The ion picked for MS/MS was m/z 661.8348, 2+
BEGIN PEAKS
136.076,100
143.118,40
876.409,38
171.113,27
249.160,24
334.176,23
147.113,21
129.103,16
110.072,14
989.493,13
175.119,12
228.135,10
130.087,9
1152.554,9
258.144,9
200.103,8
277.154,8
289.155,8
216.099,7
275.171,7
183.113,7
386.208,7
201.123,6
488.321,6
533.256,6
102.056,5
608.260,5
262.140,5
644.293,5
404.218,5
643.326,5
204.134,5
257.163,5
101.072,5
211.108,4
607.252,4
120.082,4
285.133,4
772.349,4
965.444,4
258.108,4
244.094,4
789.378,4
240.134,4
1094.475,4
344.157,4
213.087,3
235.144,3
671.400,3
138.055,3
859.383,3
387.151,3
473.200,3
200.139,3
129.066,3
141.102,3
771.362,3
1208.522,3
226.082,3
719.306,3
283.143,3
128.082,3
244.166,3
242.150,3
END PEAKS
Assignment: AVYLSQQEEQK 99%
Chemical formula: C57H91N15O21 | Calculated monoisotopic mass: 1321.6514 Da | Precursor mass error: +2.8 ppm | Share of listed intensity explained: 74% | Bonds covered: 8 of 10 | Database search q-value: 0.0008 | Source protein: Mitochondrial import inner membrane translocase subunit TIM50 (scpl-4, Q22647) | Position in protein: 416-426 | Taxon: Caenorhabditis elegans | Order not shown by the fragments: A1-V2
Fragment annotation:
- immonium Q, 101.072
- immonium E, 102.056
- y1-H2O, 129.103
- y1-NH3, 130.087
- immonium Y, 136.076
- a2, 143.118
- y1, 147.113
- b2, 171.113
- internal LS-H2O, 183.113
- internal LS, 201.123
- internal SQ, 216.099
- internal YL-CO, 249.160
- y2-H2O, 257.163
- internal QE, 258.108
- y2-NH3, 258.144
- y2, 275.171
- internal YL, 277.154
- b3, 334.176
- internal SQQ, 344.157
- y3-H2O, 386.208
- internal QEE, 387.151
- y3, 404.218
- internal SQQE, 473.200
- y4, 533.256
- y5-NH3, 644.293
- y6-H2O, 771.362
- y6-NH3, 772.349
- y6, 789.378
- y7-NH3, 859.383
- y7, 876.409
- y8, 989.493
- y9, 1152.554

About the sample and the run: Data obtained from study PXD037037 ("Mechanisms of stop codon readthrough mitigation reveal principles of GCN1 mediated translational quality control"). The study covers Caenorhabditis elegans and Homo sapiens. Digestion protease: trypsin. Run on Q Exactive HF, fragmented with HCD.